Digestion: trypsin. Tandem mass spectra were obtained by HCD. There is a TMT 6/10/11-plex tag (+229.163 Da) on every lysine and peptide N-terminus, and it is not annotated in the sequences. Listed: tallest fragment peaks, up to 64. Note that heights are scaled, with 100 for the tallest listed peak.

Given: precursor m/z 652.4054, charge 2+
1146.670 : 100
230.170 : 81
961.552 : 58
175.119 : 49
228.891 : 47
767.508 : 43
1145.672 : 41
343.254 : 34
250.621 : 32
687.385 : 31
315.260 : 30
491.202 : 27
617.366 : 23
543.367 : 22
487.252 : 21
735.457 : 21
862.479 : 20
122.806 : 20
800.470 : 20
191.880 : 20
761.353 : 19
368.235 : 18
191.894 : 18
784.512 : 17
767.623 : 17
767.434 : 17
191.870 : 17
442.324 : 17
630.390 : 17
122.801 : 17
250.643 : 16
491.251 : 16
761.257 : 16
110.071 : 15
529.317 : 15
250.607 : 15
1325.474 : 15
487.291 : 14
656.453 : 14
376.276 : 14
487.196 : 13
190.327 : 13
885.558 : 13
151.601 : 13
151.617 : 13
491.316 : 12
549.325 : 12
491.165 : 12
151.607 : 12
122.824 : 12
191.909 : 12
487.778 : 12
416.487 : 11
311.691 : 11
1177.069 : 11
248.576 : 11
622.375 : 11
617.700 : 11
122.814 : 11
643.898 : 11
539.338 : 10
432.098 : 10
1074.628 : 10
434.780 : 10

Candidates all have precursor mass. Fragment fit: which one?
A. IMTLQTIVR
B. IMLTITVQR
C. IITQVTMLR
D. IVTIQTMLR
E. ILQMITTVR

The answer is D, IVTIQTMLR. Matched b and y fragment ions: 3 for A, 3 for B, 5 for C, 9 for D and 3 for E.

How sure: firm, 99%
Peak identities: 175.119 y1 +R, 862.479 y7, 961.552 y8 +V, 343.254 b1 +I, 442.324 b2 +V, 543.367 b3 +T, 656.453 b4 +I, 784.512 b5 +Q, 885.558 b6 +T, 315.260 a1, 230.170 whole tag